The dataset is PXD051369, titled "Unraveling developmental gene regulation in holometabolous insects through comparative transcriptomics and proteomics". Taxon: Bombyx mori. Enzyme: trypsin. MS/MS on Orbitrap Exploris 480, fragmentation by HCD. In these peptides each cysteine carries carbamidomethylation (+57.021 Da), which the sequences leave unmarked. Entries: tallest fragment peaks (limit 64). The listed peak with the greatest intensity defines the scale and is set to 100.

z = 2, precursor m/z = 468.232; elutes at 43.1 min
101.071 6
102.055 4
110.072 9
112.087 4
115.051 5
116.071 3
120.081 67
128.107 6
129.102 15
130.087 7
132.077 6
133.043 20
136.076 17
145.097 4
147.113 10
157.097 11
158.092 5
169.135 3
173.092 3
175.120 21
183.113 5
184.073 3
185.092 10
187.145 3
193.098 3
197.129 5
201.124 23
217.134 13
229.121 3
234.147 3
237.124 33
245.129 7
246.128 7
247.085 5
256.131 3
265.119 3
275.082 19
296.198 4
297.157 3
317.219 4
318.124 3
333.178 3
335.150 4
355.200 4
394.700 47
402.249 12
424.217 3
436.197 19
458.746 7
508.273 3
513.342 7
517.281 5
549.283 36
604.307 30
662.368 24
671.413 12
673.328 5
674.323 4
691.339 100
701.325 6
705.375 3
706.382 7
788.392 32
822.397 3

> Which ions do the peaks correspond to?
175.120  y1
402.249  y3
604.307  y5
691.339  y6
788.392  y7
394.700  y7(2+)
245.129  b2
158.092  y1-17
673.328  y6-18
217.134  a2
157.097  int(PS-28)
185.092  int(PS)
112.087  imm R-17
120.081  imm F

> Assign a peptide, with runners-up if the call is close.
FPSSDNIR
Match probability: 99%

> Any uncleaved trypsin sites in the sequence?
The peptide contains none.

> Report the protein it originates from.
Dumpy (692894, A0A8R2QU45), residues 20547 to 20554.

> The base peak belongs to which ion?
Peak m/z 691.339 -> y6: the last 6 residues (SSDNIR), charge 1+.